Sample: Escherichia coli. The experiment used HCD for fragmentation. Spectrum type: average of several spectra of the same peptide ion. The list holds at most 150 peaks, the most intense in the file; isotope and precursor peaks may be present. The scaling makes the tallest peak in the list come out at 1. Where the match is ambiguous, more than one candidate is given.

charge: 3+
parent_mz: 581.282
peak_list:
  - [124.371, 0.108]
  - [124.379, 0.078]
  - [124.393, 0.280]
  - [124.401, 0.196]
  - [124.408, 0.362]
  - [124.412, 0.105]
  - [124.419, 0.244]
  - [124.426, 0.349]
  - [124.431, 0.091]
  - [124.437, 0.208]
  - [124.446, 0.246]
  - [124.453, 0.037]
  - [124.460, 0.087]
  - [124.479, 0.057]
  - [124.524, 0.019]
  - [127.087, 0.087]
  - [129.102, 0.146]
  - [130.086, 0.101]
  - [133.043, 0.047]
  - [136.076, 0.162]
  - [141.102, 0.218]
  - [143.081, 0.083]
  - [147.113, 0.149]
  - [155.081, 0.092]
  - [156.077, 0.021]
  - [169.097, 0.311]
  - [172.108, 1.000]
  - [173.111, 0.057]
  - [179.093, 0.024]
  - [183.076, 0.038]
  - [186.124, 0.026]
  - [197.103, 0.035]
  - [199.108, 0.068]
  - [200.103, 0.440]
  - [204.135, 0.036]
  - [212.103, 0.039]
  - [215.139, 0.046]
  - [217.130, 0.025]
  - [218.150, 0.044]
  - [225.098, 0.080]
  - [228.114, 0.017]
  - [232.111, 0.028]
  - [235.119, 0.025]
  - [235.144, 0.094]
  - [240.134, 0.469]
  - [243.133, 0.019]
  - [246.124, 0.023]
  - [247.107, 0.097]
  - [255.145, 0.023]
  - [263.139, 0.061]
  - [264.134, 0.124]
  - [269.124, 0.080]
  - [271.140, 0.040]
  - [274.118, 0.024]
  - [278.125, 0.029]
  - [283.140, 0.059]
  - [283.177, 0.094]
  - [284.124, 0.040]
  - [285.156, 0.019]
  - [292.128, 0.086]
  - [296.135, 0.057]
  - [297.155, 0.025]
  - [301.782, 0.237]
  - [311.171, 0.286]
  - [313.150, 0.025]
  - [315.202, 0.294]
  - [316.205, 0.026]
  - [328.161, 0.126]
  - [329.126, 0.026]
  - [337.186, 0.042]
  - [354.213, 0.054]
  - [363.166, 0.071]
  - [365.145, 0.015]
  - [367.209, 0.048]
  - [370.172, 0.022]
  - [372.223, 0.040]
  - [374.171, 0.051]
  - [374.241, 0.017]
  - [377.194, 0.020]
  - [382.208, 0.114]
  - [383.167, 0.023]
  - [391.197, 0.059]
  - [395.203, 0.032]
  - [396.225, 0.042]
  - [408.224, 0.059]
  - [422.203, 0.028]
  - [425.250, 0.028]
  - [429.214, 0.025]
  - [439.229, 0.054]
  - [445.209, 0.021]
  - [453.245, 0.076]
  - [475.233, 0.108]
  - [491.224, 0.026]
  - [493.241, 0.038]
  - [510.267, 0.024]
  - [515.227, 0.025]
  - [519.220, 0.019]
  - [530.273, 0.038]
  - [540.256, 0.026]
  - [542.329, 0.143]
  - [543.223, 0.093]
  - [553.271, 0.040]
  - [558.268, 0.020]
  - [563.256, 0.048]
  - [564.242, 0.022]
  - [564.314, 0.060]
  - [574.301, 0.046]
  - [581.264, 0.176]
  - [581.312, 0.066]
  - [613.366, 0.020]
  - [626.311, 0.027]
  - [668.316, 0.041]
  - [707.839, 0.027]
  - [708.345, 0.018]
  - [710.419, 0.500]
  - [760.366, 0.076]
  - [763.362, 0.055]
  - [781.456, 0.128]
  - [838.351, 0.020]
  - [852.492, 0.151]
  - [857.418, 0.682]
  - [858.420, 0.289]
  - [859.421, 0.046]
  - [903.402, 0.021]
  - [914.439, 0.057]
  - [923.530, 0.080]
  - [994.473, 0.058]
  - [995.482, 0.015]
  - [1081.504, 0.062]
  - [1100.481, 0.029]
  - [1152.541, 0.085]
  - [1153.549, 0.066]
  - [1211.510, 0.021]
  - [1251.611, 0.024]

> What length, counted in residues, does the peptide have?
16 residues long.

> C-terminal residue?
That is lysine (K).

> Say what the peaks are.
y1 +K = 147.113, y2 +A = 218.150, y3 +P = 315.202, y4 +C(+57.02) = 475.233, y5 +V = 574.301, y7 +GE = 760.366, y8 +P = 857.418, y8(2+) = 429.214, y9 +H = 994.473, y10 +S = 1081.504, y11 +A = 1152.541, y12 +V = 1251.611, y12(2+) = 626.311, y13(2+) +Y = 707.839, b2 +(+57.02)-AA = 200.103, b3 +Q = 328.161, b4 +Y = 491.224, y1-H2O = 129.102, y1-NH3 = 130.086, y14-NH3(2+) = 763.362, a2 = 172.108, int(ASH-H2O) = 278.125, int(PGE) = 284.124, int(ASH) = 296.135, int(C(+57.02)PA) = 329.126, int(AQY) = 363.166, int(QYV) = 391.197, int(VASH) = 395.203, int(PGEVC(+57.02)) = 543.223, imm(C(cam)) = 133.043, imm(Y) = 136.076, a2 iso1 = 173.111, y3 iso1 = 316.205, y13(2+) iso1 = 708.345, y8 iso1 = 858.420, y8 iso2 = 859.421, y9 iso1 = 995.482, y11 iso1 = 1153.549

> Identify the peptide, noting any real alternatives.
(+57.02)-AAQYVASHPGEVC(+57.02)PAK
Conf.: confident

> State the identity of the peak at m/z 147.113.
The ion observed at m/z 147.113 is y1. It represents the last residue (K), charge 1+.

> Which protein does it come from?
Alkyl hydroperoxide reductase C (ahpC, P0AE08), residues 154 to 169.

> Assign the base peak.
m/z 172.108 is labelled a2, which refers to the first 2 residues (AA), charge 1+, minus CO.